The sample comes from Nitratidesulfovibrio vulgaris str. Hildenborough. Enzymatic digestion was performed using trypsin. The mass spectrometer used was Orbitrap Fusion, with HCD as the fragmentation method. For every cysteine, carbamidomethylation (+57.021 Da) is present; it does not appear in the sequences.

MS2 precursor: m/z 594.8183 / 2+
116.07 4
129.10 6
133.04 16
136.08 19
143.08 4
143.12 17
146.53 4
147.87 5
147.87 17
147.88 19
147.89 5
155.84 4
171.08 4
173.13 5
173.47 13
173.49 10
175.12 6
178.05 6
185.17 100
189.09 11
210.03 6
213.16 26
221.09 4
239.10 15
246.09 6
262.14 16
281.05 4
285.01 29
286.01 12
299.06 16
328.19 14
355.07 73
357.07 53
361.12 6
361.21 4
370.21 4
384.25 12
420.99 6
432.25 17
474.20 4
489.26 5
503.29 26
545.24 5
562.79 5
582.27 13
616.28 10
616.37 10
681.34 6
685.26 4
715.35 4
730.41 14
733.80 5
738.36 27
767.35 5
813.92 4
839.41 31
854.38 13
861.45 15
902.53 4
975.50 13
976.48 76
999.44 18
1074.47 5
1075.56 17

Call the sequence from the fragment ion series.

The neutral mass is 1187.622 Da for the 2+ precursor at m/z 594.8183.

y ions, from the C-terminus, starting at water plus a proton (19.018):
y2 262.14: +243.12 = tentatively D + K, or R + S, order unknown
y3 361.21: +99.07 = V
y4 432.25: +71.04 = A
y5 503.29: +71.04 = A
y6 616.37: +113.08 = L/I
y7 730.41: +114.04 = N
y8 861.45: +131.04 = M
y9 976.48: +115.03 = a gap consistent with D
y10 1075.56: +99.08 = V
Step from the last y ion to MH+: 113.07 = L/I

b ladder (N-terminus first), start = proton (1.007):
b2 213.16: +212.15 = tentatively L/I + V, order unknown
b3 328.19: +115.03 = a gap consistent with D

Putting the steps together: LV[115.03]MNLAAV[243.12]. This is not a full sequence. Read L as L or I.

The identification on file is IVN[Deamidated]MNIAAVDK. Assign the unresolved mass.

N[Deamidated] accounts for the 115.03 gap (calc. 115.027).
DK accounts for the 243.12 gap (calc. 243.122).
Calculated mass 1187.622 Da; observed 1187.622 Da.

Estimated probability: 0.99
Fragment ions: 185.17 [a2+]; 976.48 [y9+]; 503.29 [y5+]; 213.16 [b2+]; 432.25 [y4+]; 1075.56 [y10+]; 262.14 [y2+]; 861.45 [y8+]; 730.41 [y7+]; 328.19 [b3+]; 616.37 [y6+]; 129.10 [y1-H2O+]; 361.12 [int(N[Deamidated]MN)]; 474.20 [int(N[Deamidated]MNI)]; 361.21 [y3+]; 370.21 [int(NIAA)]